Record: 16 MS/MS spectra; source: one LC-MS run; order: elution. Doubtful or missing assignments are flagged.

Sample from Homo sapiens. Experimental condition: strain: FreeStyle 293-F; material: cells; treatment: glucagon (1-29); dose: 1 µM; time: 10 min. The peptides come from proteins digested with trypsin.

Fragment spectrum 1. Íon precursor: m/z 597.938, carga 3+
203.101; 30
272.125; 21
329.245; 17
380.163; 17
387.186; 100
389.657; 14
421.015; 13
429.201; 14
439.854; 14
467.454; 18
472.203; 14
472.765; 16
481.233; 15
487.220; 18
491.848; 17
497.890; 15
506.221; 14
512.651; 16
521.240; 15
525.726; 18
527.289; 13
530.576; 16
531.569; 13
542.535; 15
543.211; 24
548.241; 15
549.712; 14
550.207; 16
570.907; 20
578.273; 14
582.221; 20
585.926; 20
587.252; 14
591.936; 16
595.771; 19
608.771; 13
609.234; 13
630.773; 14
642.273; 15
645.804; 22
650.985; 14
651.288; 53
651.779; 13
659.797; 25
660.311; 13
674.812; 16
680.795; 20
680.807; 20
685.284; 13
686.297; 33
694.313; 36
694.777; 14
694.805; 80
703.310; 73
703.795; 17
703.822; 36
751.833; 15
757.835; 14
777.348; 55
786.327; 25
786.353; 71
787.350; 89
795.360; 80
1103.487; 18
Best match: QSLGHGQHGSGSGQSPSPS
Assignment confidence: 0.70
Alternatives: something else (0.30)
Observed mass: 1790.792 Da
Peak labels: {"y2": 203.101, "y3-H2O": 272.125, "internal-GHGQ": 380.163, "y4": 387.186, "b13-NH3++": 587.252, "p-H2O+++": 591.936, "b13++": 595.771, "y7-NH3": 642.273, "b14-NH3++": 651.288, "b14++": 659.797, "b15-H2O++": 694.313, "b15-NH3++": 694.805, "b15++": 703.310, "y15++": 703.795, "b16++": 751.833, "y9-NH3": 786.327, "b17-H2O++": 786.353, "b17++": 795.360}

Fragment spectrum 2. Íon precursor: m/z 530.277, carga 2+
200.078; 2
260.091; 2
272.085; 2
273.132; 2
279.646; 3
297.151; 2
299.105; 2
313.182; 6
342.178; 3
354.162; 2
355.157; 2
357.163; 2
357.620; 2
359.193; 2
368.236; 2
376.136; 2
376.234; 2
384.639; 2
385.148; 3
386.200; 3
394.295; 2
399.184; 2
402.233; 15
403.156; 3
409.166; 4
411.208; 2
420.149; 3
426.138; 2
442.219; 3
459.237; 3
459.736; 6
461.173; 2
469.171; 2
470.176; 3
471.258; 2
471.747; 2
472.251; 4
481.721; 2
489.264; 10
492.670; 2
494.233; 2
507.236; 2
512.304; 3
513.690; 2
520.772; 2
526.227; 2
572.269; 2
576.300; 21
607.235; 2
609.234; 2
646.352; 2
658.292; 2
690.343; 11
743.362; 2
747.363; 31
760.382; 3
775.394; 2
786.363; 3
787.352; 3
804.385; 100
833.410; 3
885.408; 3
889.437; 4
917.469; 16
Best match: AALGGNSSPSAK
Assignment confidence: 0.99
PTMs: none
Observed mass: 1058.539 Da
Specificity: one end was not made by the enzyme
Peak labels: {"y6-H2O++": 279.646, "internal-LGGN": 342.178, "y4": 402.233, "y10++": 459.237, "y5-H2O": 471.258, "y5": 489.264, "y6": 576.300, "y7": 690.343, "y8": 747.363, "y9-NH3": 787.352, "y9": 804.385, "y10": 917.469}

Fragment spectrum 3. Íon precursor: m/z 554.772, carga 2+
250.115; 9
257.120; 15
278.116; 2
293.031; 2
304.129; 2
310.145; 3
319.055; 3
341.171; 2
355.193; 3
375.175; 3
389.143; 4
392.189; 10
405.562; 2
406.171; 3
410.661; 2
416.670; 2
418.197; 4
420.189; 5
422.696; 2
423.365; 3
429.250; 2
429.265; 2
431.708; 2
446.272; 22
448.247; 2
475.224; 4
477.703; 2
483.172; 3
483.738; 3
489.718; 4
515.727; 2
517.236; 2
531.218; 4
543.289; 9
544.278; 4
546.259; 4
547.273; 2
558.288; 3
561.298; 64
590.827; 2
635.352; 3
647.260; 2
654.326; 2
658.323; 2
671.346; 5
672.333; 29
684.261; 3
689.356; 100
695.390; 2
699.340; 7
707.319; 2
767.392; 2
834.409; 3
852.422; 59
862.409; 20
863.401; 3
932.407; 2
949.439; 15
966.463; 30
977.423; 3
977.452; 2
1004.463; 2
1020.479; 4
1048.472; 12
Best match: AANYQDTIGR
Assignment confidence: 0.99
PTMs: none
Observed mass: 1107.529 Da
Specificity: one end was not made by the enzyme
Peak labels: {"b3": 257.120, "internal-NY": 278.116, "internal-NYQ": 406.171, "y7-NH3++": 418.197, "b4": 420.189, "y4-NH3": 429.250, "y4": 446.272, "y8-NH3++": 475.224, "y8++": 483.738, "b5-NH3": 531.218, "y5-H2O": 543.289, "y5-NH3": 544.278, "p-NH3++": 546.259, "y5": 561.298, "y6-H2O": 671.346, "y6-NH3": 672.333, "y6": 689.356, "y7-H2O": 834.409, "y7": 852.422, "y8-NH3": 949.439, "y8": 966.463, "y9-NH3": 1020.479}

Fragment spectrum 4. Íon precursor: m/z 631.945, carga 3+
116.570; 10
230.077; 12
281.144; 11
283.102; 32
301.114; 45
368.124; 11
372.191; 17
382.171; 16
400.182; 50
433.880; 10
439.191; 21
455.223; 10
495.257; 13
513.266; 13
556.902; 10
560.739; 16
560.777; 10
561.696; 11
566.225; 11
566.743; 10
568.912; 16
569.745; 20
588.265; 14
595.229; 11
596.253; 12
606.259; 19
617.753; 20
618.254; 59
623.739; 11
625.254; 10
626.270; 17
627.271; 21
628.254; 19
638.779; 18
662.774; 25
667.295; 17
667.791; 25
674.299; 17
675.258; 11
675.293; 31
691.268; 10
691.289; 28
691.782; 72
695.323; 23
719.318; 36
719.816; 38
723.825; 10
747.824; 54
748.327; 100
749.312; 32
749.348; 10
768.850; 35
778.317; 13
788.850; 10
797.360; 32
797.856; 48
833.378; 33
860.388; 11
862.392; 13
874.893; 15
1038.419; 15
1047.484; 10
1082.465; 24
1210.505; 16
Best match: DGQVINETSQH(+57.02)HDDLE
Assignment confidence: 0.30
Alternatives: something else (0.70)
Observed mass: 1892.813 Da
Peak labels: {"b3-H2O": 283.102, "b3": 301.114, "a4": 372.191, "b4-H2O": 382.171, "b4": 400.182, "b5-H2O": 495.257, "b5": 513.266, "y9-H2O++": 560.739, "y9++": 569.745, "y10-H2O++": 625.254, "p-NH3+++": 626.270, "y5": 628.254, "y11++": 691.289, "y12++": 747.824, "y13-NH3++": 788.850, "y13++": 797.360, "y13++ isotope": 797.856}

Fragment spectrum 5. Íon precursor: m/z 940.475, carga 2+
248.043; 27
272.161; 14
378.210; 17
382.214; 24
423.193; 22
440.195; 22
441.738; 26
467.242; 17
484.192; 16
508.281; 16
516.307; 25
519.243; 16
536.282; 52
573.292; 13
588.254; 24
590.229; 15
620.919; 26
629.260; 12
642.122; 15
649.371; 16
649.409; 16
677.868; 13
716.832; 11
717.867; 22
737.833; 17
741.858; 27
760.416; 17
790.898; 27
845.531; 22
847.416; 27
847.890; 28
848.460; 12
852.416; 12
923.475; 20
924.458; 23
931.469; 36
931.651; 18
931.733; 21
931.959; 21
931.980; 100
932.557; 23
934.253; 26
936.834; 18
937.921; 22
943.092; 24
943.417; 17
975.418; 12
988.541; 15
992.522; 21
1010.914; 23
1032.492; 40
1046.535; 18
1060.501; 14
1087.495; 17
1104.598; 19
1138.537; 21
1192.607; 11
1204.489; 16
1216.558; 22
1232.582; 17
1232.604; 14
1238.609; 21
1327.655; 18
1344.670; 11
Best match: (+57.02)-EIVHIQAGQC(+57.02)GNQIGAK
Assignment confidence: 0.20
Alternatives: (+57.02)-EIVHLQAGQC(+57.02)GNQIGAK (0.20); something else (0.60)
The I/L forms fit the peaks equally well.
Observed mass: 1878.935 Da
Peak labels (top candidate): {"a2": 272.161, "y5": 516.307, "b4": 536.282, "b5": 649.371, "b13-H2O++": 737.833, "y15++": 790.898, "y8": 847.416, "b7": 848.460, "p-H2O++": 931.469, "p-NH3++": 931.959, "y10": 1032.492, "b11-H2O": 1232.582, "y13-NH3": 1327.655, "y13": 1344.670}

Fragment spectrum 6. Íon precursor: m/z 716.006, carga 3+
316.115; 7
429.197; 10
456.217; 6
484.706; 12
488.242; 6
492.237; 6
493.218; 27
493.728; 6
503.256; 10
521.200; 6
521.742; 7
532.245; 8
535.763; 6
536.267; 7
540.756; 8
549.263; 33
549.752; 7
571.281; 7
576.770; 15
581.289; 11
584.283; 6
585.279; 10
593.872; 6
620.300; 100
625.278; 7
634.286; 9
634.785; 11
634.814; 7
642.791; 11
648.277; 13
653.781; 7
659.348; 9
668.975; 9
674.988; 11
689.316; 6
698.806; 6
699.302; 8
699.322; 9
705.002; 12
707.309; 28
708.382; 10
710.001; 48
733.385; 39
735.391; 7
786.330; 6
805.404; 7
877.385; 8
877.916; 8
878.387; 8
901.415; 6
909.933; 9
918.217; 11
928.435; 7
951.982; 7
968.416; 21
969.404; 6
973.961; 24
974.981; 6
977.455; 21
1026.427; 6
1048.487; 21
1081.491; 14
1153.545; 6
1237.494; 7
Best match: unassigned
Observed mass: 2144.996 Da

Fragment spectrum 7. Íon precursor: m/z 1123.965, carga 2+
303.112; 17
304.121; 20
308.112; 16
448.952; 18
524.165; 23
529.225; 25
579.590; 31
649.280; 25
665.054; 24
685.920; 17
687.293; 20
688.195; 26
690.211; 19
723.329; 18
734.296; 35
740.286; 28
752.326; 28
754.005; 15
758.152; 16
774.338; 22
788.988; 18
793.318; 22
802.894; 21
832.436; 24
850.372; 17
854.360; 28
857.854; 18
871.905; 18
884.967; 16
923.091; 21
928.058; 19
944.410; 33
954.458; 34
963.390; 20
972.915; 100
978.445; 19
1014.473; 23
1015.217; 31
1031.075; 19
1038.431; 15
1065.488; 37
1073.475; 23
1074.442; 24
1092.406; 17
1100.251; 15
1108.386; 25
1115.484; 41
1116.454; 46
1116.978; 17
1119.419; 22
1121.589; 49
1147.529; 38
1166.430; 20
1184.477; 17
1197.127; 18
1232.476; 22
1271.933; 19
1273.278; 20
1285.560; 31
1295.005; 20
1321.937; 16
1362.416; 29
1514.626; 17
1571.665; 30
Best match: unidentified
Observed mass: 2245.915 Da

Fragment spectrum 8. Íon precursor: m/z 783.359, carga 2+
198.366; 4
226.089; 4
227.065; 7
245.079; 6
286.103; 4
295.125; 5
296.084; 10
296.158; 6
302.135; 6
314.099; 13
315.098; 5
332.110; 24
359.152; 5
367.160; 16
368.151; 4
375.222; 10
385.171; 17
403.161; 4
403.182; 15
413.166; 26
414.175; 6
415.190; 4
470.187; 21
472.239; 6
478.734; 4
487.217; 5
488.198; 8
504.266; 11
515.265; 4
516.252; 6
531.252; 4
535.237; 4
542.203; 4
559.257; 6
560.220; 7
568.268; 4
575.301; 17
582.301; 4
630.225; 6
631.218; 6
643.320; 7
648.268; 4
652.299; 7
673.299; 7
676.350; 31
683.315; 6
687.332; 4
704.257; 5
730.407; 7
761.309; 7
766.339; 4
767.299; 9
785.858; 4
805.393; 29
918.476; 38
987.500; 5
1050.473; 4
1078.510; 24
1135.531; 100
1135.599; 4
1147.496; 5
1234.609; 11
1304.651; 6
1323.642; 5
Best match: EDSVGC(+57.02)LETAEEVK
Assignment confidence: 0.99
PTMs: carbamidomethylation on C6
Observed mass: 1564.703 Da
Specificity: one end was not made by the enzyme
Peak labels: {"b2-H2O": 227.065, "b2": 245.079, "internal-DSV": 302.135, "b3-H2O": 314.099, "b3": 332.110, "y3": 375.222, "internal-C(+57.02)LE": 403.161, "b4-H2O": 413.166, "b5-H2O": 470.187, "b5": 488.198, "y4": 504.266, "y10-H2O++": 559.257, "y10++": 568.268, "y5": 575.301, "b6-H2O": 630.225, "y6": 676.350, "b7": 761.309, "y7": 805.393, "y8": 918.476, "y9": 1078.510, "y10": 1135.531, "y11": 1234.609}

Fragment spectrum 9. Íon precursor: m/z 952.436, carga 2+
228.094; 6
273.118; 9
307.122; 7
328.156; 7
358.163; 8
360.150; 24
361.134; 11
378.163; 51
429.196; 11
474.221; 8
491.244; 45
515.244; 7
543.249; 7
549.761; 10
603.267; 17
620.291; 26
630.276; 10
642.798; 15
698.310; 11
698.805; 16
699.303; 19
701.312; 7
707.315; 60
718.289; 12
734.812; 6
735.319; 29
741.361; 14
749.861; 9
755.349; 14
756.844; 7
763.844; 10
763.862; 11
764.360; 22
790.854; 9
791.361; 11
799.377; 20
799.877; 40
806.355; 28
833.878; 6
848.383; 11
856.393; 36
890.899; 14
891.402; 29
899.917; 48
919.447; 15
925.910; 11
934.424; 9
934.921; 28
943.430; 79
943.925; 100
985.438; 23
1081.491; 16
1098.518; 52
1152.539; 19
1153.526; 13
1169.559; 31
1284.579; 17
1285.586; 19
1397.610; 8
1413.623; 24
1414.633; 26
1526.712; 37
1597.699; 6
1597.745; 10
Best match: QAQQERDELADEIANSS
Assignment confidence: 0.99
PTMs: none
Observed mass: 1902.857 Da
Specificity: one end was not made by the enzyme
Peak labels: {"internal-ANS": 273.118, "y3": 307.122, "b3": 328.156, "internal-DEL": 358.163, "y4-H2O": 360.150, "y4-NH3": 361.134, "y4": 378.163, "internal-DELA": 429.196, "y5-NH3": 474.221, "y5": 491.244, "b9++": 549.761, "y6-NH3": 603.267, "y6": 620.291, "b11++": 642.798, "b12-H2O++": 698.310, "b12-NH3++": 698.805, "b12-NH3++ isotope": 699.303, "b12++": 707.315, "y7-NH3": 718.289, "y7": 735.319, "b6": 741.361, "b13-NH3++": 755.349, "b13++": 763.862, "b14-NH3++": 790.854, "b14-NH3++ isotope": 791.361, "b14++": 799.377, "y8": 806.355, "b7": 856.393, "b16-H2O++": 890.899, "b16-NH3++": 891.402, "b16++": 899.917, "y9": 919.447, "p-H2O++": 943.430, "p-NH3++": 943.925, "b8": 985.438, "b9-NH3": 1081.491, "b9": 1098.518, "b10-NH3": 1152.539, "b10": 1169.559, "b11": 1284.579, "b11 isotope": 1285.586, "b12": 1413.623, "b12 isotope": 1414.633, "b13": 1526.712, "b14": 1597.745}

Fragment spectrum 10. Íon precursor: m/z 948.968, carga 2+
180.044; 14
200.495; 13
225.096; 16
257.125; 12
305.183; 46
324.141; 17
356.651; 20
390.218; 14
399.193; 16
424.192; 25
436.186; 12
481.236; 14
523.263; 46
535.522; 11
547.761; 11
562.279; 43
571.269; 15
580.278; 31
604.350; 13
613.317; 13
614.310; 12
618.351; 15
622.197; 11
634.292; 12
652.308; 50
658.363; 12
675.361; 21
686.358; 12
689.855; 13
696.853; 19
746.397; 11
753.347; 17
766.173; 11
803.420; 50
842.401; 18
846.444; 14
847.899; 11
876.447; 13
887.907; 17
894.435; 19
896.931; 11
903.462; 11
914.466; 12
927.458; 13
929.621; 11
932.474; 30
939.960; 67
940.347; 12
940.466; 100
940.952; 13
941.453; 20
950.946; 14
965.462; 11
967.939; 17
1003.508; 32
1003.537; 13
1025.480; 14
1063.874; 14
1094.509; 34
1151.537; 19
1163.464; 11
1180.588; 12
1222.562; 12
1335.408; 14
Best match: HSQAVEELAEQLE(+57.02)QTK
Assignment confidence: 0.50
Alternatives: HSQAVEELAEQLEQTK(+57.02) (0.10); something else (0.40)
The doubt is over which residue is modified.
Observed mass: 1895.921 Da
Peak labels (top candidate): {"b2": 225.096, "b4": 424.192, "b5": 523.263, "b10++": 547.761, "y4": 562.279, "y10-H2O++": 614.310, "b6-H2O": 634.292, "b6": 652.308, "y5": 675.361, "y6": 803.420, "b8": 894.435, "y7-H2O": 914.466, "y7": 932.474, "p-H2O++": 939.960, "p-NH3++": 940.466, "b9": 965.462, "y8": 1003.508, "b10": 1094.509, "b11": 1222.562}

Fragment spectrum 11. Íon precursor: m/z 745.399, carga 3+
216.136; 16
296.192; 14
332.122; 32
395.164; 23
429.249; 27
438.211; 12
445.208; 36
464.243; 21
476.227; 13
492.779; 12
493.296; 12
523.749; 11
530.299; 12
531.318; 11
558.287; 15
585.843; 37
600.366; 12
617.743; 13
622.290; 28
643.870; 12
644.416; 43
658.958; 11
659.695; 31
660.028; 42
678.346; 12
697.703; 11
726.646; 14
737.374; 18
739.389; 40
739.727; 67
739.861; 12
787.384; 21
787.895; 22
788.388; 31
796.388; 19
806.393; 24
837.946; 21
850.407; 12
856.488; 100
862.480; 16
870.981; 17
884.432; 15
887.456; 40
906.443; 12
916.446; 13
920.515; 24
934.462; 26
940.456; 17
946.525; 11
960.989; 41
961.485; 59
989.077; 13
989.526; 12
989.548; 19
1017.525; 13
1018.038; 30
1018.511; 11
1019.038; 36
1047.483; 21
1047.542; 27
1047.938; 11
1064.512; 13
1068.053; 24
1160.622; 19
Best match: EQHVQIDVDVSKPDLTAALR
Assignment confidence: 0.90
PTMs: none
Observed mass: 2233.175 Da
Specificity: one end was not made by the enzyme
Peak labels: {"b3": 395.164, "b4-H2O": 476.227, "b9-H2O++": 523.749, "y5": 531.318, "y11++": 585.843, "b5": 622.290, "y6": 644.416, "y18+++": 659.695, "y18+++ isotope": 660.028, "p-H2O+++": 739.389, "p-NH3+++": 739.727, "b14-NH3++": 787.384, "b7": 850.407, "y8": 856.488, "y16-NH3++": 862.480, "y16++": 870.981, "y17++": 920.515, "b9-NH3": 1047.483, "b9": 1064.512}

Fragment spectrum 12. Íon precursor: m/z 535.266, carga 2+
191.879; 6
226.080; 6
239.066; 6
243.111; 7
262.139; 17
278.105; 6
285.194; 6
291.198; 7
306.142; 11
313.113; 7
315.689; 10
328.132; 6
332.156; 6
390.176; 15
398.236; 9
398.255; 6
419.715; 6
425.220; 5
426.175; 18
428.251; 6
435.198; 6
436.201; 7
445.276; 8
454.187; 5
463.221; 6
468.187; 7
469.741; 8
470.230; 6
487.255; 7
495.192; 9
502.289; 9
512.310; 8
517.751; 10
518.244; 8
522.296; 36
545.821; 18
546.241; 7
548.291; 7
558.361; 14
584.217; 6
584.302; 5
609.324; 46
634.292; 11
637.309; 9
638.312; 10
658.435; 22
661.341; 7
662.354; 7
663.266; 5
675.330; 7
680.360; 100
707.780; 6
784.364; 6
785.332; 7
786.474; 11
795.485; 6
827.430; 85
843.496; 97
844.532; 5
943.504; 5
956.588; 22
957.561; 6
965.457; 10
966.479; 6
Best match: NQFASFIDK
Assignment confidence: 0.99
PTMs: none
Observed mass: 1068.517 Da
Specificity: one end was not made by the enzyme
Peak labels: {"b2-NH3": 226.080, "b2": 243.111, "y2": 262.139, "internal-FAS": 306.142, "b3": 390.176, "internal-SFID": 463.221, "y8-NH3++": 469.741, "y4": 522.296, "y5": 609.324, "y6-H2O": 662.354, "y6": 680.360, "y7": 827.430}

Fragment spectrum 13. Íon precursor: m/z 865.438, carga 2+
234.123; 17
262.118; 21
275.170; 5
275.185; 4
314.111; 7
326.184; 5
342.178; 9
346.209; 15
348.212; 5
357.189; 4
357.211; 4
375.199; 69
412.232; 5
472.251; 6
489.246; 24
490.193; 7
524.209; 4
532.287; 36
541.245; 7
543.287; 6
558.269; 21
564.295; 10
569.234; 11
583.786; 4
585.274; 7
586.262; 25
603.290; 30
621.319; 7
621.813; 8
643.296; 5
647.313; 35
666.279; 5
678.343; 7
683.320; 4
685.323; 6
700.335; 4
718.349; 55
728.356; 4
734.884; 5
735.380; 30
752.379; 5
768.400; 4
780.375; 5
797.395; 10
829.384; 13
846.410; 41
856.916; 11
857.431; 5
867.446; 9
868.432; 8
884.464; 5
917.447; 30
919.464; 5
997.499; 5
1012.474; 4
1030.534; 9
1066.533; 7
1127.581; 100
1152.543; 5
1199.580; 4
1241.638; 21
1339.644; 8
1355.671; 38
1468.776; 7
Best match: unknown
Observed mass: 1728.861 Da

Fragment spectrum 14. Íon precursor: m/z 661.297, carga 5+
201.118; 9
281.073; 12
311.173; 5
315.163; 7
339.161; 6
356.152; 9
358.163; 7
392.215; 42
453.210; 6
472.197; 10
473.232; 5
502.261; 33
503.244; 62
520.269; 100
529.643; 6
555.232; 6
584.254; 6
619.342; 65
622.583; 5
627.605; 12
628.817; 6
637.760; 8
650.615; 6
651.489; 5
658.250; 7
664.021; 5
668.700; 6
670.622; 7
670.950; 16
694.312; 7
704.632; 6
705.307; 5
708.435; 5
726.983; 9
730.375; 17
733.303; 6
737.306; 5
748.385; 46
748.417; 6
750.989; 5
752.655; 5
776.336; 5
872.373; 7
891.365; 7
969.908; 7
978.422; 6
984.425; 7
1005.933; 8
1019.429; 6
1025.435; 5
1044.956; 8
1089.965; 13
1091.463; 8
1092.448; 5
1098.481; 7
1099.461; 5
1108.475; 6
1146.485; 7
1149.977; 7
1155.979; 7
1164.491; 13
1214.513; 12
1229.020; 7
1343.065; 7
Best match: DIENQYETQITQIEHEVSSSGQEVQSSAK and a calcium ion in place of two protons (+37.947 Da), position not fixed by the fragments
Assignment confidence: 0.40
Alternatives: something else (0.60)
Observed mass: 3301.449 Da
Peak labels: {"b3": 358.163, "y4": 392.215, "internal-HEVS": 453.210, "b4": 472.197, "y5-H2O": 502.261, "y5-NH3": 503.244, "y5": 520.269, "y6": 619.342, "y7-H2O": 730.375, "y7": 748.385, "y27+++": 1025.435, "b18-NH3++": 1089.965, "b18++": 1098.481}

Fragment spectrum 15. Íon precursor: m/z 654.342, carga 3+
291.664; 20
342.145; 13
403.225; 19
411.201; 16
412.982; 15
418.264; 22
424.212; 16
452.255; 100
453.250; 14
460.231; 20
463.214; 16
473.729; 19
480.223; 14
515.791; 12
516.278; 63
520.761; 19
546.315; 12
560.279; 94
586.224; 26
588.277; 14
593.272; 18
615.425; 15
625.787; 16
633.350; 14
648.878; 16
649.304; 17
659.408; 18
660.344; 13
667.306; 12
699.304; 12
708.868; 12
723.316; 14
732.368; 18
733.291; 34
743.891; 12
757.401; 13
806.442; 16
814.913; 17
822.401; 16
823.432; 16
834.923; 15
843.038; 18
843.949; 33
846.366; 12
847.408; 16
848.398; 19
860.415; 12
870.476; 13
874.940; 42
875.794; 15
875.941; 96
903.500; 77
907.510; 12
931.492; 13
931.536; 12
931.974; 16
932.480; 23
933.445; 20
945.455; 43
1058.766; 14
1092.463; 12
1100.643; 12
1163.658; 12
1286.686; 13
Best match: VLDFEH(+57.02)FLPM(+15.99)LQTVAK
Assignment confidence: 0.55
Alternatives: VLDFE(+57.02)HFLPM(+15.99)LQTVAK (0.15); something else (0.30)
The doubt is over which residue is modified.
Observed mass: 1960.004 Da
Peak labels (top candidate): {"y4": 418.264, "y8++": 452.255, "b8-H2O++": 520.761, "y5": 546.315, "internal-DFEH(+57.02)": 586.224, "y6": 659.408, "y12++": 743.891, "y7": 806.442, "y14++": 874.940, "y8": 903.500, "y15++": 931.492, "b7": 945.455, "y10": 1163.658}

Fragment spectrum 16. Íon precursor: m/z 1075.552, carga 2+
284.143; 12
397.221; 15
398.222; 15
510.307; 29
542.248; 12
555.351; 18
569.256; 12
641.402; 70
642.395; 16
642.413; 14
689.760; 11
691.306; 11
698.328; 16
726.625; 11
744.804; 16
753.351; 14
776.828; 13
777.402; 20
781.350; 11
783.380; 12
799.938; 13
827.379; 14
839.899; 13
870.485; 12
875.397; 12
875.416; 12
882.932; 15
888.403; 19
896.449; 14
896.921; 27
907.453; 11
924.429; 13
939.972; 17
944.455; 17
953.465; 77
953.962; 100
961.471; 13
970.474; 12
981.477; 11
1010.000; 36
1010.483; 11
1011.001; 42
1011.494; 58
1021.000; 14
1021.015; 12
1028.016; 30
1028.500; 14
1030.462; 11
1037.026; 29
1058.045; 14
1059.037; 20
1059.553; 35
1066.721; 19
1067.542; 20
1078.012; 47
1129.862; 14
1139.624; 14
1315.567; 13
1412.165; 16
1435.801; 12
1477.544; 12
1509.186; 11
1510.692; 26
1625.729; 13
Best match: TC(+57.02)AVHITLDPDTANPWLIL
Assignment confidence: 0.99
PTMs: carbamidomethylation on C2
Observed mass: 2149.089 Da
Specificity: one end was not made by the enzyme
Peak labels: {"internal-PWL": 397.221, "internal-PWLI": 510.307, "b5": 569.256, "y5": 641.402, "b13++": 698.328, "b7": 783.380, "b16-NH3++": 888.403, "b8": 896.449, "b16++": 896.921, "b17-H2O++": 944.455, "b17++": 953.465, "b17++ isotope": 953.962, "b18++": 1010.000, "b9": 1011.494, "y10": 1139.624}